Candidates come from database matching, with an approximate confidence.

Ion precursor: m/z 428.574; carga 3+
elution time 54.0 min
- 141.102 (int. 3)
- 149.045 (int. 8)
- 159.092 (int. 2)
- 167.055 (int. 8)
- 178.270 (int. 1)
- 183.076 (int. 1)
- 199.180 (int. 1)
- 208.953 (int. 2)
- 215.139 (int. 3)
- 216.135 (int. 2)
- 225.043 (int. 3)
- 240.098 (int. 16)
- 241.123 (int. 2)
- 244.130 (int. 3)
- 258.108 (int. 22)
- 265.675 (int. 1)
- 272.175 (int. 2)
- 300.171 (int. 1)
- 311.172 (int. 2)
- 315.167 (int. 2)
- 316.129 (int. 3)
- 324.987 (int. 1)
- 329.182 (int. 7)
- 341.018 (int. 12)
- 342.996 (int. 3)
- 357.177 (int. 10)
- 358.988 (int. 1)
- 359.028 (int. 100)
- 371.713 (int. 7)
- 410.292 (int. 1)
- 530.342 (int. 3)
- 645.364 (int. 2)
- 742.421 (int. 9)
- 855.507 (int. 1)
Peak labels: 742.42 -> y7, 371.71 -> y7++, 530.34 -> y5, 272.18 -> a2, 645.36 -> y6, 159.09 -> Imm-W, 265.68 -> y5++, 300.17 -> b2, 855.51 -> y8
Potential peptides: {"IWEIPDGGLKR": "probable"}
Explained intensity: 11%; Backbone bonds with an ion: 5 of 10; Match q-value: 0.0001; Observed mass: 1282.700 Da; Residues whose order the peaks leave open: I1-W2, G7-R11

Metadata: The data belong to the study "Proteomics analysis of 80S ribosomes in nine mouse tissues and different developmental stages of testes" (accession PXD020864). The sample analysed here came from Mus musculus. The sample: material: brain; time: adult; extract: 80S ribosome (monosome) proteins. Protein cleavage by trypsin. Spectra from Orbitrap Fusion Lumos, fragmentation method HCD.